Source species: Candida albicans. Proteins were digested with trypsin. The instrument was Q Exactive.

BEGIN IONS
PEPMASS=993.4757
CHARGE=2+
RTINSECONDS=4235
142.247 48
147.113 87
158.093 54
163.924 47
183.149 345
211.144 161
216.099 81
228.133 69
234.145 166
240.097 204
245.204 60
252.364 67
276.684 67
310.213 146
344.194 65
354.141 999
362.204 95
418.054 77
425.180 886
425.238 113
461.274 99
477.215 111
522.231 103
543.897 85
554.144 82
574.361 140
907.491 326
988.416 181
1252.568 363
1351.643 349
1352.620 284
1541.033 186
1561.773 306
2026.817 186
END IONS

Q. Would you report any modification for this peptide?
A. Yes, specifically cyclisation to pyroglutamate on the N-terminus.

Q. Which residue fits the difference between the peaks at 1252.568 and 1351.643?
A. The gap equals 99.075 and corresponds to valine (V), which has a residue mass of 99.068.

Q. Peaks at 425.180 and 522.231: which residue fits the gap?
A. Observed 97.051, residue mass 97.053, matched to proline (P).

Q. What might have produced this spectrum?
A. (-17.03)-QQNAPIVDDDGFELVQSK
ID confidence: 99%

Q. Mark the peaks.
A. 354.141 = b3, 425.180 = b4, 1252.568 = y11, 1351.643 = y12, 183.149 = internal PI-CO, 907.491 = y8, 1561.773 = y14, 240.097 = b2, 234.145 = y2, 211.144 = internal PI, 310.213 = internal PIV, 574.361 = y5, 425.238 = internal PIVD, 522.231 = b5, 461.274 = y4, 362.204 = y3, 147.113 = y1, 216.099 = internal QS, 228.133 = internal VQ, 344.194 = y3-H2O